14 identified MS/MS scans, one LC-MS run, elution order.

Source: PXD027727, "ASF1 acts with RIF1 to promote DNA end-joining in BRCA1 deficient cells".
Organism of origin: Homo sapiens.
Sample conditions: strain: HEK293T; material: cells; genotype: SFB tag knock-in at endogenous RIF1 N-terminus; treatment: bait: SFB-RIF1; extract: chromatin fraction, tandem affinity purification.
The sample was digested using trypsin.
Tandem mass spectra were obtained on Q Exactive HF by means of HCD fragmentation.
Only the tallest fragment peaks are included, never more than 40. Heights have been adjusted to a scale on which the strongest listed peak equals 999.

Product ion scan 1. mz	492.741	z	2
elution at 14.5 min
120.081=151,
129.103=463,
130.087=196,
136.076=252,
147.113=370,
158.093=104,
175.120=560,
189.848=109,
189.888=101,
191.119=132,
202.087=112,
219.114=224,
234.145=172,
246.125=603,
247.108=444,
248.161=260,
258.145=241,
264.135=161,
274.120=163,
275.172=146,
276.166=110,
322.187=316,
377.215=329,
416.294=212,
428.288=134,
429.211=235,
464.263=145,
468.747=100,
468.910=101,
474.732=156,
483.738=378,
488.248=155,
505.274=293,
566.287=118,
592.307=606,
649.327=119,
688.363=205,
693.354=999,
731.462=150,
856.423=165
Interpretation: QYTSQTTR (prob. 99%)
PTMs: none
Calculated monoisotopic mass: 983.4672 Da
From protein: Protein virilizer homolog (VIRMA, Q69YN4)
Stretches of unproven order: none
Marked peaks: 136.076 = immonium Y, 158.093 = y1-NH3, 175.120 = y1, 264.135 = a2, 274.120 = b2-H2O, 276.166 = y2, 377.215 = y3, 483.738 = precursor-H2O^2, 488.248 = y4-NH3, 505.274 = y4, 592.307 = y5, 693.354 = y6, 856.423 = y7

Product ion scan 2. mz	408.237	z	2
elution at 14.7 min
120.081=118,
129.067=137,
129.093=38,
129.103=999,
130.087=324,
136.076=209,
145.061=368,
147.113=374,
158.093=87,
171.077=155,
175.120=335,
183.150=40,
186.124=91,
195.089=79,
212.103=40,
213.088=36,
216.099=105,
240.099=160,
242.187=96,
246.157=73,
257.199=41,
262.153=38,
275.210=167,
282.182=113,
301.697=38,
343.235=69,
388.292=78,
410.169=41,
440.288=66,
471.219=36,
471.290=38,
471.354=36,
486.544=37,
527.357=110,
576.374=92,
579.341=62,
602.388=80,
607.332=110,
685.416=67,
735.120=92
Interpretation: (-17.03)-QQSTLKK (prob. 99%)
PTMs: cyclisation to pyroglutamate on the N-terminus
Calculated monoisotopic mass: 814.4549 Da
From protein: Nucleolar complex protein 3 homolog (NOC3L, Q8WTT2)
Stretches of unproven order: Q1-Q2, S3-T4
Marked peaks: 129.103 = y1-H2O, 130.087 = y1-NH3, 147.113 = y1, 212.103 = a2, 240.099 = b2, 257.199 = y2-H2O, 275.210 = y2, 343.235 = int. TLK, 388.292 = y3, 410.169 = b4-H2O, 576.374 = y5

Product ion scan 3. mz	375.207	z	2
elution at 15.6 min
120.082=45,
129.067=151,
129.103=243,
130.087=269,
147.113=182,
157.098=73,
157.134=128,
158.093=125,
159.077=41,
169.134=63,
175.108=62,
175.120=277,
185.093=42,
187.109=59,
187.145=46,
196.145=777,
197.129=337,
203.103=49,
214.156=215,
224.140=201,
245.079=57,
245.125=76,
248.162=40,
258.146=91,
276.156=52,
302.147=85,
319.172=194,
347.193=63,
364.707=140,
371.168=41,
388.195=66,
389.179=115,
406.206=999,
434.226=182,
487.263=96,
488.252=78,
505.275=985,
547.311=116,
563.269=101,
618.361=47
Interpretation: TTISAEK (prob. 99%)
PTMs: none
Calculated monoisotopic mass: 748.3967 Da
From protein: Small subunit processome component 20 homolog (UTP20, O75691)
Stretches of unproven order: none
Marked peaks: 129.103 = y1-H2O, 130.087 = y1-NH3, 147.113 = y1, 175.108 = a2, 185.093 = b2-H2O, 203.103 = b2, 258.146 = y2-H2O, 276.156 = y2, 347.193 = y3, 434.226 = y4, 547.311 = y5

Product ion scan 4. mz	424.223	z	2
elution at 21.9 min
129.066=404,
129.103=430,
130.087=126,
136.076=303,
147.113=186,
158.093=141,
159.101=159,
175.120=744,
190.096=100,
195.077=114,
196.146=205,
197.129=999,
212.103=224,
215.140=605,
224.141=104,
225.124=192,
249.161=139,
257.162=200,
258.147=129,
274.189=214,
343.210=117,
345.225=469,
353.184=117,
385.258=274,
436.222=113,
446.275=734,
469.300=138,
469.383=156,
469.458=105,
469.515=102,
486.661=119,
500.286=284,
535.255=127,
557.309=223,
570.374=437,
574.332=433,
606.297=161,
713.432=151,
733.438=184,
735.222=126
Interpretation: QLAMEQK (prob. 90%)
PTMs: none
Calculated monoisotopic mass: 846.4269 Da
From protein: Dachshund homolog 1 (DACH1, Q9UI36)
Stretches of unproven order: Q1-L2, M4-Q6
Marked peaks: 129.103 = y1-H2O, 130.087 = y1-NH3, 147.113 = y1, 224.141 = b2-H2O, 225.124 = b2-NH3, 257.162 = y2-H2O, 258.147 = y2-NH3, 535.255 = y4, 606.297 = y5

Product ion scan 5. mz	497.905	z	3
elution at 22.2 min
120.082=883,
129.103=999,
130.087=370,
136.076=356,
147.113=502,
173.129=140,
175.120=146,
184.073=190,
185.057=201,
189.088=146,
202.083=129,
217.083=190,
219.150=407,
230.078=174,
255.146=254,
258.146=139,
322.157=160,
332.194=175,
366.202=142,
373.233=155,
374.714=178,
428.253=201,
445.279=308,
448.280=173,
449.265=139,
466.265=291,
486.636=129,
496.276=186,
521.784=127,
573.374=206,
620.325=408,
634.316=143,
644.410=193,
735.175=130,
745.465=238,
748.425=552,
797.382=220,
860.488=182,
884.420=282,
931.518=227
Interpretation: NDDSEADTAKLNAK (prob. 99%)
PTMs: none
Calculated monoisotopic mass: 1490.6849 Da
From protein: Telomere-associated protein RIF1 (RIF1, Q5UIP0)
Stretches of unproven order: N1-D2, D3-E5, N12-A13
Marked peaks: 129.103 = y1-H2O, 130.087 = y1-NH3, 147.113 = y1, 202.083 = a2, 230.078 = b2, 332.194 = y3, 373.233 = y7^2, 428.253 = y4-NH3, 445.279 = y4, 466.265 = y9^2, 521.784 = y10-H2O^2, 573.374 = y5, 644.410 = y6, 745.465 = y7, 860.488 = y8, 931.518 = y9

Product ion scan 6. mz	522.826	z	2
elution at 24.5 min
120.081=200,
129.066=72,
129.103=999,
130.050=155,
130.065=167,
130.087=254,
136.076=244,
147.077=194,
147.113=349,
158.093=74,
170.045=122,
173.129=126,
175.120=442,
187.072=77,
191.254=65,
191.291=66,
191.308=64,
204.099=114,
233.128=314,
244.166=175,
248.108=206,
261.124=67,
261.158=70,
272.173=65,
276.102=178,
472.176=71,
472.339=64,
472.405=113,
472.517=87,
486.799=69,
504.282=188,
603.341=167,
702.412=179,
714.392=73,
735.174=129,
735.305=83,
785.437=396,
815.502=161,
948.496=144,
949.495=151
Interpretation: KTIVVGNVSK (prob. 99%)
PTMs: none
Calculated monoisotopic mass: 1043.6339 Da
From protein: YEATS domain-containing protein 2 (YEATS2, Q9ULM3)
Stretches of unproven order: K1-T2, G6-S9
Marked peaks: 129.103 = y1-H2O, 130.087 = y1-NH3, 147.113 = y1, 504.282 = y5, 603.341 = y6, 702.412 = y7, 815.502 = y8

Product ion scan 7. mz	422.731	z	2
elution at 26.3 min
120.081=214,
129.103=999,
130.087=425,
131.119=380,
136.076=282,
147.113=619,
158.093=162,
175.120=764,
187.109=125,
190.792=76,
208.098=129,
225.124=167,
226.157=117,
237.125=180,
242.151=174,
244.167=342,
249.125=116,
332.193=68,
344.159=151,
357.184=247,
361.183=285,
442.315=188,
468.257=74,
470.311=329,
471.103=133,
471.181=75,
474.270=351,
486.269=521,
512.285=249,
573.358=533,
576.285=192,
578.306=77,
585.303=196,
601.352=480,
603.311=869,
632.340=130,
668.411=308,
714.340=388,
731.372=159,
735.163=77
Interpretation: LQELADR (prob. 99%)
PTMs: none
Calculated monoisotopic mass: 843.4450 Da
From protein: Origin recognition complex subunit 5 (ORC5, O43913)
Stretches of unproven order: A5-D6
Marked peaks: 158.093 = y1-NH3, 175.120 = y1, 225.124 = b2-NH3, 242.151 = b2, 344.159 = y3-NH3, 357.184 = y6-H2O^2, 361.183 = y3, 474.270 = y4, 585.303 = y5-H2O, 603.311 = y5, 714.340 = y6-NH3, 731.372 = y6

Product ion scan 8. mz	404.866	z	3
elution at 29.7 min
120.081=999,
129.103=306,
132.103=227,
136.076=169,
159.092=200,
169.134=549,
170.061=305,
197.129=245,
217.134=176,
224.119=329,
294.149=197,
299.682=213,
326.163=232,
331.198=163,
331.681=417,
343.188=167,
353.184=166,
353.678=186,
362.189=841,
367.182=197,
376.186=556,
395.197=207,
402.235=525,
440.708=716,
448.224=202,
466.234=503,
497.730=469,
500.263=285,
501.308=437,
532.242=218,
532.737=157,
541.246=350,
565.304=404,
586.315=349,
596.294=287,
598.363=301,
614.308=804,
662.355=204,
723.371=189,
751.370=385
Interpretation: WRSPSHENSI (prob. 99%)
PTMs: none
Calculated monoisotopic mass: 1211.5683 Da
From protein: Telomere-associated protein RIF1 (RIF1, Q5UIP0)
Stretches of unproven order: W1-R2, S3-S5
Marked peaks: 132.103 = y1, 159.092 = immonium W, 326.163 = b2-NH3, 343.188 = b2, 367.182 = b6-H2O^2, 376.186 = b6^2, 440.708 = b7^2, 497.730 = b8^2, 532.242 = b9-H2O^2, 532.737 = b9-NH3^2, 541.246 = b9^2, 586.315 = a5, 596.294 = b5-H2O, 614.308 = b5, 723.371 = a6, 751.370 = b6
Further peaks fit a co-eluting peptide: FPVATM(+15.99)K (2+), giving 294.149 = y2, 395.197 = y3, 466.234 = y4, 565.304 = y5, 662.355 = y6

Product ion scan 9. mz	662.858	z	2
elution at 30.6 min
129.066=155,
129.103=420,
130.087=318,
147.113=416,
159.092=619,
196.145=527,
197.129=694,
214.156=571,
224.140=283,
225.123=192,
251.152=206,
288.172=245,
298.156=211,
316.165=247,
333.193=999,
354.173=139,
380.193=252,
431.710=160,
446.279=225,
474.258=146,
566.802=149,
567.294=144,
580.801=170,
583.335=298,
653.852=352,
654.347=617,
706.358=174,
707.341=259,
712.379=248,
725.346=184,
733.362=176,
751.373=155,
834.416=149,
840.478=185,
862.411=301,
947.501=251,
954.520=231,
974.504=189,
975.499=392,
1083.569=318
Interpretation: QLENKEHLWK (prob. 99%)
PTMs: none
Calculated monoisotopic mass: 1323.6935 Da
From protein: Telomere-associated protein RIF1 (RIF1, Q5UIP0)
Stretches of unproven order: Q1-L2
Marked peaks: 129.103 = y1-H2O, 130.087 = y1-NH3, 147.113 = y1, 159.092 = immonium W, 214.156 = a2, 224.140 = b2-H2O, 225.123 = b2-NH3, 251.152 = int. HL, 316.165 = y2-NH3, 333.193 = y2, 380.193 = int. EHL, 431.710 = b7-NH3^2, 446.279 = y3, 580.801 = b9-H2O^2, 583.335 = y4, 653.852 = precursor-H2O^2, 654.347 = precursor-NH3^2, 712.379 = y5, 725.346 = b6-NH3, 840.478 = y6, 862.411 = b7-NH3, 954.520 = y7, 974.504 = b8-H2O, 975.499 = b8-NH3, 1083.569 = y8

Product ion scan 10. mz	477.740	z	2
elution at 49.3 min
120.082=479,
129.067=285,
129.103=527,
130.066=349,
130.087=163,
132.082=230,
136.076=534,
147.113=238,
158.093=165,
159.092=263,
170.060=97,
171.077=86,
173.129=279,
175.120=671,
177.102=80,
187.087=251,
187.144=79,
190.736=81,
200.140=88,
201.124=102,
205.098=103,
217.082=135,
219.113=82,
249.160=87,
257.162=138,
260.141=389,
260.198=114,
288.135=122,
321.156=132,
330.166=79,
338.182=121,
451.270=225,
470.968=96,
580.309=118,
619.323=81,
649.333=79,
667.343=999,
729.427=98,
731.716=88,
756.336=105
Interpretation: TWSELYR (prob. 99%)
PTMs: none
Calculated monoisotopic mass: 953.4607 Da
From protein: Telomere-associated protein RIF1 (RIF1, Q5UIP0)
Stretches of unproven order: T1-W2
Marked peaks: 136.076 = immonium Y, 158.093 = y1-NH3, 159.092 = immonium W, 175.120 = y1, 217.082 = int. SE, 260.141 = a2, 288.135 = b2, 321.156 = y2-NH3, 330.166 = int. SEL, 338.182 = y2, 451.270 = y3, 580.309 = y4, 649.333 = y5-H2O, 667.343 = y5

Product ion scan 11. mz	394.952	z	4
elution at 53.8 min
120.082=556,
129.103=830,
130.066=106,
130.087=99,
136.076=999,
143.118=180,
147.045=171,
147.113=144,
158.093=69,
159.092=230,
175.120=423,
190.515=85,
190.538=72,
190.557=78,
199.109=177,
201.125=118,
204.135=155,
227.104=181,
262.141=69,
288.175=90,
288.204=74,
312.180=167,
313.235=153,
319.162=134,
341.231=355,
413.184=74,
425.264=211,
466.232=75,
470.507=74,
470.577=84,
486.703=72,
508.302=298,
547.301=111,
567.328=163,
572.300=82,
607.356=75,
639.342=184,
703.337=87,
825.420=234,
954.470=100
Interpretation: YGIKPEWMM(+15.99)IHR (prob. 85%)
PTMs: oxidation on M9
Calculated monoisotopic mass: 1575.7690 Da
Stretches of unproven order: Y1-W7
Marked peaks: 136.076 = immonium Y, 158.093 = y1-NH3, 159.092 = immonium W, 175.120 = y1, 312.180 = y2, 413.184 = int. PEW, 425.264 = y3, 508.302 = y4-CH4SO, 572.300 = y4, 639.342 = y5-CH4SO, 703.337 = y5, 825.420 = y6-CH4SO, 954.470 = y7-CH4SO

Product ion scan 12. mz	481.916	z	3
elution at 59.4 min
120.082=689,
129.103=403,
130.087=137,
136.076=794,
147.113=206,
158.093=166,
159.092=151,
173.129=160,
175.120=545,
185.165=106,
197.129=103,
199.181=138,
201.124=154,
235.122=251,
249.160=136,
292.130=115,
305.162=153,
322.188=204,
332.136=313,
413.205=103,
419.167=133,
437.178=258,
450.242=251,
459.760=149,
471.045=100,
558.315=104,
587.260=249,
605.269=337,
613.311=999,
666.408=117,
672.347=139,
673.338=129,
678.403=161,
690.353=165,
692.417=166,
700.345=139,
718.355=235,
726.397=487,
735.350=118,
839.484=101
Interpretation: HPDSPALLYQFR (prob. 90%)
PTMs: none
Calculated monoisotopic mass: 1442.7306 Da
From protein: Actin-related protein 8 (ACTR8, Q9H981)
Stretches of unproven order: H1-P2, D3-S4, P5-A6
Marked peaks: 120.082 = immonium F, 136.076 = immonium Y, 158.093 = y1-NH3, 175.120 = y1, 235.122 = b2, 292.130 = int. YQ, 305.162 = y2-NH3, 322.188 = y2, 332.136 = b3-H2O, 419.167 = b4-H2O, 437.178 = b4, 450.242 = y3, 587.260 = b6-H2O, 605.269 = b6, 613.311 = y4, 700.345 = b7-H2O, 718.355 = b7, 726.397 = y5, 839.484 = y6

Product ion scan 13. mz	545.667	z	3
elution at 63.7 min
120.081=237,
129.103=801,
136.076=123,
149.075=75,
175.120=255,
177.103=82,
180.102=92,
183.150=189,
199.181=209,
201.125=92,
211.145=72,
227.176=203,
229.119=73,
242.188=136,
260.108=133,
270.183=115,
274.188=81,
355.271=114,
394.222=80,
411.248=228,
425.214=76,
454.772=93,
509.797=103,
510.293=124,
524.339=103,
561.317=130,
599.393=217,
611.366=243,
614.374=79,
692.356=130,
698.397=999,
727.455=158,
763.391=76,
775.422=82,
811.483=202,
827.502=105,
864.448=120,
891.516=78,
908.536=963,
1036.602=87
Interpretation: LKLLMQPLSSIHVR (prob. 99%)
PTMs: none
Calculated monoisotopic mass: 1633.9702 Da
From protein: Telomere-associated protein RIF1 (RIF1, Q5UIP0)
Stretches of unproven order: L1-K2, L4-M5, S10-I11
Marked peaks: 175.120 = y1, 183.150 = int. PL-CO, 199.181 = int. LL-CO, 201.125 = int. LS, 211.145 = int. PL, 227.176 = int. LL, 242.188 = b2, 260.108 = int. MQ, 274.188 = y2, 355.271 = b3, 394.222 = y3-NH3, 411.248 = y3, 425.214 = int. SSIH, 454.772 = y8^2, 509.797 = y9-H2O^2, 510.293 = y9-NH3^2, 599.393 = b5, 611.366 = y5, 698.397 = y6, 727.455 = b6, 811.483 = y7, 891.516 = y8-NH3, 908.536 = y8, 1036.602 = y9

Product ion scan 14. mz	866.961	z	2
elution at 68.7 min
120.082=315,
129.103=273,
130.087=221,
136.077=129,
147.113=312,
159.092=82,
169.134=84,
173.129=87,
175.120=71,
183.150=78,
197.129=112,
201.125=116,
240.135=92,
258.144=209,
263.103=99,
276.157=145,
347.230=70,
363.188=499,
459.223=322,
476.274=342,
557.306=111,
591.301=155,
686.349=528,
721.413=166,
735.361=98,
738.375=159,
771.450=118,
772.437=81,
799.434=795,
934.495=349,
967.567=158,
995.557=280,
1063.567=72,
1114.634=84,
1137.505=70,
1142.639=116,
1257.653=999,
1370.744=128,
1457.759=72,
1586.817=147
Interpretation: TRGLEEIPVFDISEK (prob. 99%)
PTMs: none
Calculated monoisotopic mass: 1731.9043 Da
From protein: Telomere-associated protein RIF1 (RIF1, Q5UIP0)
Stretches of unproven order: T1-E5, P8-V9
Marked peaks: 120.082 = immonium F, 129.103 = y1-H2O, 130.087 = y1-NH3, 147.113 = y1, 169.134 = int. PV-CO, 173.129 = int. IS-CO, 197.129 = int. PV, 201.125 = int. IS, 258.144 = y2-H2O, 263.103 = int. FD, 276.157 = y2, 363.188 = y3, 459.223 = int. PVFD, 476.274 = y4, 557.306 = b5, 591.301 = y5, 686.349 = b6, 738.375 = y6, 799.434 = b7, 934.495 = y8, 967.567 = a9, 995.557 = b9, 1257.653 = b11, 1370.744 = b12, 1457.759 = b13, 1586.817 = b14